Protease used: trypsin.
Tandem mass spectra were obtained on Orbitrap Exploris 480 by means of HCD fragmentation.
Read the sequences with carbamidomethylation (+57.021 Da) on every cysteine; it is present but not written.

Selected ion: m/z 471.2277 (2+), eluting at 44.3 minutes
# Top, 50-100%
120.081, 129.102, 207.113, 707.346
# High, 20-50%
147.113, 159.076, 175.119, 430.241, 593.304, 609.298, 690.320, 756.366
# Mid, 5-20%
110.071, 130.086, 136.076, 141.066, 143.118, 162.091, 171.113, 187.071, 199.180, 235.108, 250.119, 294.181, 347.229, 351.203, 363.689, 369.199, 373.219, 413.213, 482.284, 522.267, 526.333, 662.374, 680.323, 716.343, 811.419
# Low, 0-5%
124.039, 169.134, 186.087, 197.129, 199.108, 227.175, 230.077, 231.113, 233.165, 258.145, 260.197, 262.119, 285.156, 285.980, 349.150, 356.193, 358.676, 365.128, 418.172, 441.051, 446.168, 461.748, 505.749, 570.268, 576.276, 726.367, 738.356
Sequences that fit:
* SFNYGPTR (confident, 98%)
Molecular formula: C42H60N12O13
Intensity explained: 48%
Order taken from the database: S1-F2, P6-T7
Explained peaks: 175.119 y1; 373.219 y3; 430.241 y4; 593.304 y5; 707.346 y6; 235.108 b2; 349.150 b3; 356.193 y3-NH3; 413.213 y4-NH3; 576.276 y5-NH3; 690.320 y6-NH3; 207.113 a2; 171.113 internal-PT-CO; 199.108 internal-PT; 262.119 internal-FN; 120.081 Imm-F; 136.076 Imm-Y
Further peaks fit a co-eluting peptide: GEFSGNGFK [z=2] - 147.113 y1; 187.071 b2; 294.181 y2; 351.203 y3; 522.267 y5; 609.298 y6; 756.366 y7